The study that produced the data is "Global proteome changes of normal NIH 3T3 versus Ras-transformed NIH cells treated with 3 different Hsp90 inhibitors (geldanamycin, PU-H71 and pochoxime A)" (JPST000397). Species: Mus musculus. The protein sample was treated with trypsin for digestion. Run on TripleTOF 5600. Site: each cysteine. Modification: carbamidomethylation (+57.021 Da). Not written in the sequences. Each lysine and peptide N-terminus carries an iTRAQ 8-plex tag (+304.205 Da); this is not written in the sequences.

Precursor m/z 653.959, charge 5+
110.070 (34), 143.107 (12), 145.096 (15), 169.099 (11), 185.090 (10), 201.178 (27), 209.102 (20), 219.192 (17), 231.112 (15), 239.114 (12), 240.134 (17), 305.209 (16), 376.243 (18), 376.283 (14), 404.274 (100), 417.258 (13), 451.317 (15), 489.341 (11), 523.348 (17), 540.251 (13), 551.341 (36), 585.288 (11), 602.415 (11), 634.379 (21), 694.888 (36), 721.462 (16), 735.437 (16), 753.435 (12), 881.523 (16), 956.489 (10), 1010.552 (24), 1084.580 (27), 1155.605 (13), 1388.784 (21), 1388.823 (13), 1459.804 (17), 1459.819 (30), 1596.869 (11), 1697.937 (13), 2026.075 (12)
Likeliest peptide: VFTTQELVQAFTHAPAALEADRGGK (0.90)
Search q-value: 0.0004
Species: Mus musculus
Measured neutral mass: 3264.759 Da
Residues whose order the peaks leave open: Q5-E6, L7-F11, P15-D21, R22-G24
Fragment assignments:
110.070 34 immonium H
143.107 12 unknown
145.096 15 unknown
169.099 11 unknown
185.090 10 unknown
201.178 27 unknown
209.102 20 internal HA
219.192 17 unknown
231.112 15 unknown
239.114 12 internal TH
240.134 17 internal APA
305.209 16 unknown
376.243 18 unknown
376.283 14 a1
404.274 100 b1
417.258 13 unknown
451.317 15 y1
489.341 11 unknown
523.348 17 a2
540.251 13 unknown
551.341 36 b2
585.288 11 unknown
602.415 11 unknown
634.379 21 b3-H2O
694.888 36 y11(2+)
721.462 16 y4
735.437 16 b4-H2O
753.435 12 b4
881.523 16 unknown
956.489 10 unknown
1010.552 24 b6
1084.580 27 unknown
1155.605 13 unknown
1388.784 21 y11
1388.823 13 unknown
1459.804 17 unknown
1459.819 30 y12
1596.869 11 y13
1697.937 13 y14
2026.075 12 y17-H2O